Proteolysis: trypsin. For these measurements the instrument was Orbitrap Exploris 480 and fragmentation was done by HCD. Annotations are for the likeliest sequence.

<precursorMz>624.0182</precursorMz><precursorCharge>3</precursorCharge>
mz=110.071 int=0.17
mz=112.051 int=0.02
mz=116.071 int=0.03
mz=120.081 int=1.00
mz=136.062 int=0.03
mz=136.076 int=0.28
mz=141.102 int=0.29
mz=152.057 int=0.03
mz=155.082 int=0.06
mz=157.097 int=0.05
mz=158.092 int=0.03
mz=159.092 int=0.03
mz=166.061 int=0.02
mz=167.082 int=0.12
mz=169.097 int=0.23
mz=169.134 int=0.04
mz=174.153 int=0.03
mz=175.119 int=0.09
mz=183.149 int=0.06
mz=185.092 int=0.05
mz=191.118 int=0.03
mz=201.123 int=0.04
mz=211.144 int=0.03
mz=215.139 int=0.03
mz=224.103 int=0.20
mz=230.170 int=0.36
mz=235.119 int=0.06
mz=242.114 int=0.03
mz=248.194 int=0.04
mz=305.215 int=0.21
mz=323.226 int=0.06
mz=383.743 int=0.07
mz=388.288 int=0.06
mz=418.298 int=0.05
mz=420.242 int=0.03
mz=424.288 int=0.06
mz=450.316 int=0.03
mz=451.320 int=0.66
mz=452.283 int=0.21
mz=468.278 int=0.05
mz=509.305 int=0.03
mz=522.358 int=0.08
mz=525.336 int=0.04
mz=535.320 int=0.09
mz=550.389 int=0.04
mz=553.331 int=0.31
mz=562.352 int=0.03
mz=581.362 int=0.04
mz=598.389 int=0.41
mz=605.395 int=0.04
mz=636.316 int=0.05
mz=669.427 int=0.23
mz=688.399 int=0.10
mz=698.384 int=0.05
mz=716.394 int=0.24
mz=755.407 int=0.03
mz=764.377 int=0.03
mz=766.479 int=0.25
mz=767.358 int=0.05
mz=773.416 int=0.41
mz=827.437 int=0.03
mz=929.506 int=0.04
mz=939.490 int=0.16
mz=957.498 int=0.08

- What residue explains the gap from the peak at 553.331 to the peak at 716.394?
  The residue matching the gap of 163.063 is tyrosine (Y), residue mass 163.063.

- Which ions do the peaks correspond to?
  120.081 is immonium F; 136.076 is immonium Y; 141.102 is PA-CO internal; 155.082 is GP internal; 157.097 is PS-CO internal; 167.082 is PS-H2O internal; 169.097 is PA internal; 185.092 is PS internal; 224.103 is GPS-H2O internal; 242.114 is GPS internal; 305.215 is intact tag; 383.743 is y4(2+); 424.288 is a1; 451.320 is y1; 452.283 is b1; 525.336 is a2; 535.320 is b2-H2O; 553.331 is b2; 581.362 is y2-NH3; 598.389 is y2; 669.427 is y3; 688.399 is a3; 698.384 is b3-H2O; 716.394 is b3; 755.407 is b4-H2O; 766.479 is y4; 773.416 is b4; 929.506 is a6; 939.490 is b6-H2O; 957.498 is b6

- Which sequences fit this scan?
  [+304.2071]-FTYGPSFPAFK[+304.2071] (99%)

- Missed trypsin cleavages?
  No missed cleavages.

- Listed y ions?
  y1, y2, y3 and y4.

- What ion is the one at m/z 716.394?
  m/z 716.394: b3, the first 3 residues (FTY), charge 1+.

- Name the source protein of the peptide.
  Ral GTPase-activating protein subunit beta (RALGAPB, Q86X10), residues 251 to 261.